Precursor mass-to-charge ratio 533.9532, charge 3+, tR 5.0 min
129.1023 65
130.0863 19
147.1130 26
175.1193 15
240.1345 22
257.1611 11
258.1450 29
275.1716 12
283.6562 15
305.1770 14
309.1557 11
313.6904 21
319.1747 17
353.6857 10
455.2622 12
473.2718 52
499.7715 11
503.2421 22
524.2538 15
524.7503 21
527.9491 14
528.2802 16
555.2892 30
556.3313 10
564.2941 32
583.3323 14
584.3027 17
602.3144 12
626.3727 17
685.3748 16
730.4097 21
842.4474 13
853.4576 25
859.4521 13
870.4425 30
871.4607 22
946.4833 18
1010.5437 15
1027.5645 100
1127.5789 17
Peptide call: RKPSNASEKEPTQK [high]
Modifications: none | Elemental formula: C66H114N22O24 | Theoretical neutral mass: 1598.8376 Da | Backbone bonds with an ion: 8 of 13 | From protein: SAM and SH3 domain-containing protein 3 (SASH3, O75995) | Protein positions: 4-17 | Taxon: Homo sapiens | Residues the ladder does not order: R1-N5, P11-T12
Labelled peaks: [(129.1023, "y1-H2O"), (130.0863, "y1-NH3"), (147.1130, "y1"), (257.1611, "y2-H2O"), (258.1450, "y2-NH3"), (275.1716, "y2"), (283.6562, "b5-NH3++"), (319.1747, "b6-NH3++"), (455.2622, "y4-H2O"), (473.2718, "y4"), (499.7715, "b9++"), (527.9491, "precursor-H2O+++"), (528.2802, "precursor-NH3+++"), (555.2892, "b10-H2O++"), (564.2941, "b10++"), (583.3323, "b5"), (584.3027, "y5-H2O"), (602.3144, "y5"), (730.4097, "y6"), (842.4474, "a8"), (859.4521, "y7"), (870.4425, "b8"), (946.4833, "y8"), (1127.5789, "b10")]

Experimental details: The sample under study is from Homo sapiens. Sample details: clinical group: histologically normal; time: adult; material: natural killer cells; extract: basic reversed-phase peptide fractionation; method: basic reversed-phase fractionation, LTQ Orbitrap Elite; fraction: 07. Digestion: trypsin. The experiment used HCD for fragmentation.